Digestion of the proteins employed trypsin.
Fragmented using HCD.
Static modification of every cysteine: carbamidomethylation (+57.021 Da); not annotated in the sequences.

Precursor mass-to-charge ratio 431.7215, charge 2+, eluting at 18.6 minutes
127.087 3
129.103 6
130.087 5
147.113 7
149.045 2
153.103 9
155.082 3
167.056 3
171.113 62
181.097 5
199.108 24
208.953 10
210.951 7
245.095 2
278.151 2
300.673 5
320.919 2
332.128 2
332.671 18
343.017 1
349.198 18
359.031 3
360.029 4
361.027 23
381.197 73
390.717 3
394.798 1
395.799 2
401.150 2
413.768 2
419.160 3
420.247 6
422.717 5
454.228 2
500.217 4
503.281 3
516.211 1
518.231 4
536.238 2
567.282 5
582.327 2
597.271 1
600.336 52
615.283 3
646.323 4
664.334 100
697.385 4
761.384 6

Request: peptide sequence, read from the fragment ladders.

Precursor m/z = 431.7215, charge = 2+, neutral mass = 861.428 Da.

The y ions, taken from the C-terminus, build up from water plus a proton (19.018):
y1 147.113: +128.095 = K
y? 420.247: +273.134 = possibly C(+57.02) + L/I
y? 567.282: +147.035 = M(+15.99)
y? 664.334: +97.052 = P
y? 761.384: +97.050 = P
From the last y ion up to MH+: 101.05 = T

Sequence with mass gaps: TPPM(ox)<gap 273.134>K.

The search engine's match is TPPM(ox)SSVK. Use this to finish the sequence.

The gap of 273.134 is SSV, calculated 273.132.
Calculated mass 861.427 Da; observed 861.428 Da.

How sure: 0.99
Identified fragments:
129.103 y1-H2O
130.087 y1-NH3
147.113 y1
171.113 a2
181.097 b2-H2O
199.108 b2
245.095 internal PM(ox)
278.151 b3-H2O
300.673 y6-CH4SO++
332.128 internal PM(ox)S
332.671 y6++
349.198 y7-CH4SO++
381.197 y7++
419.160 internal PM(ox)SS
420.247 y4
422.717 precursor-H2O++
503.281 y5-CH4SO
516.211 internal PPM(ox)SS
518.231 internal PM(ox)SSV
567.282 y5
600.336 y6-CH4SO
615.283 internal PPM(ox)SSV
646.323 y6-H2O
664.334 y6
697.385 y7-CH4SO
761.384 y7